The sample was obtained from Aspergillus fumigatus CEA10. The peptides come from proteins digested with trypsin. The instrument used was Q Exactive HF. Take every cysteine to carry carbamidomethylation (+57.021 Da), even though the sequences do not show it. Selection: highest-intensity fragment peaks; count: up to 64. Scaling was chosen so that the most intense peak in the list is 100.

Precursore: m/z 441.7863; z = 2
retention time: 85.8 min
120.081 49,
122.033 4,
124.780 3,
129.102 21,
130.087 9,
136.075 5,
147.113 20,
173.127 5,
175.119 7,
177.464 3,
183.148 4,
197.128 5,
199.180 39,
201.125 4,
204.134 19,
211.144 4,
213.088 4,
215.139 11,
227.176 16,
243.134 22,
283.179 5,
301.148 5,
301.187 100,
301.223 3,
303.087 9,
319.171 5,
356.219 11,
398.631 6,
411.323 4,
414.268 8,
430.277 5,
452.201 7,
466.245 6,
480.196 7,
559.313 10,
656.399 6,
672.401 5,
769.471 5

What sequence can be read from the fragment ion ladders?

The precursor has m/z 441.7863 and charge 2+, which gives a neutral mass of 881.558 Da.

y ions: C-terminus first, starting mass water plus a proton (19.018):
y1 147.113: +128.095 = K
y2 204.134: +57.021 = G
y3 301.187: +97.053 = P
y4 414.268: +113.081 = L/I
y6 656.399: +242.131 = tentatively E + L/I, or K + N, order unknown
y7 769.471: +113.072 = L/I
Spacing between the final y ion and MH+: 113.09 = L/I

The b series goes from the N-terminus, and its starting value is a proton (1.007):
b2 227.176: +226.169 = a gap consistent with L/I + L/I
b3 356.219: +129.043 = E

Joining the ladders at b 356.219 and y 414.268: 113.09 = L/I

Result: ILEIIPGK, 881.559 Da (calculated). The ladders do not distinguish L from I.

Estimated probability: 0.99
Assignments:
y1	147.113
y2	204.134
y3	301.187
y4	414.268
y6	656.399
y7	769.471
b2	227.176
b3	356.219
y1-H2O	129.102
y1-NH3	130.087
a2	199.180
int(IP-CO)	183.148
int(IP)	211.144
int(LE-CO)	215.139
int(LE)	243.134